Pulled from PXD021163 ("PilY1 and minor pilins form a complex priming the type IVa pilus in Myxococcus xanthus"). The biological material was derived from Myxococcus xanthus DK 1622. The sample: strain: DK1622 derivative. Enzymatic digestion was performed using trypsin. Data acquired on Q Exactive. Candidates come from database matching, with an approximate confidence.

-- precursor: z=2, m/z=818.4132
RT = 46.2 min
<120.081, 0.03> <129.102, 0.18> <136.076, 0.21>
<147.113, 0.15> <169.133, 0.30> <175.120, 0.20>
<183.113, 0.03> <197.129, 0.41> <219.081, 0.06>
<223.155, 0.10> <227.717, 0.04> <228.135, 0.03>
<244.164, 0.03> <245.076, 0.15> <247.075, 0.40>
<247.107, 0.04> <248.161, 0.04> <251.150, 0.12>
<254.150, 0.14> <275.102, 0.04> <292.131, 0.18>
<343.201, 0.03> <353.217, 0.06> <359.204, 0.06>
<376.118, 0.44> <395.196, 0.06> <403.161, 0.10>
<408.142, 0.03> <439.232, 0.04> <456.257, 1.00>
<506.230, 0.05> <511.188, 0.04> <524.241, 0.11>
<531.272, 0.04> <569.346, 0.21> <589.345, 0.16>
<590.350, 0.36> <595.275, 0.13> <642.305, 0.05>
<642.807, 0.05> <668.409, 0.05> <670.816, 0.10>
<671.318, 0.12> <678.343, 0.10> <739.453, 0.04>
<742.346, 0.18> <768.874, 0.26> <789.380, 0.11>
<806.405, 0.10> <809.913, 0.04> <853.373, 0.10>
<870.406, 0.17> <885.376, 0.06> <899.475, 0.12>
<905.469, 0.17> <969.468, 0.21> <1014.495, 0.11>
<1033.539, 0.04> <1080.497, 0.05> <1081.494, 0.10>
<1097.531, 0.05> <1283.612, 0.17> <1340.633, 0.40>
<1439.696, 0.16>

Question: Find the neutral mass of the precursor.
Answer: Neutral mass: 1634.812 Da; formula: (m/z − 1.00728) × 2.

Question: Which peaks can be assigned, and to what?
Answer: 175.120 (y1), 359.204 (y3), 456.257 (y4), 569.346 (y5), 668.409 (y6), 739.453 (y7), 899.475 (y8), 1014.495 (y9), 1283.612 (y12), 642.305 (y12²⁺), 1340.633 (y13), 670.816 (y13²⁺), 1439.696 (y14), 768.874 (y15²⁺), 197.129 (b2), 353.217 (b4), 439.232 (y4-NH3), 169.133 (a2), 809.913 (parent-NH3²⁺), 254.150 (internal PVG), 642.807 (y12²⁺ M+1), 671.318 (y13²⁺ M+1)

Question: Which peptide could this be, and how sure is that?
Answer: VPVGPGDDC[+57.0215]AVLPPSR
Confidence: very high
Other candidates: none found
Likely co-fragmented peptide: MDEYQVQFAEM[+15.9949]TK (2+), giving 147.113 (y1), 247.075 (b2), 248.161 (y2), 376.118 (b3), 395.196 (y3), 524.241 (y4), 595.275 (y5), 742.346 (y6), 870.406 (y7), 969.468 (y8), 1097.531 (y9)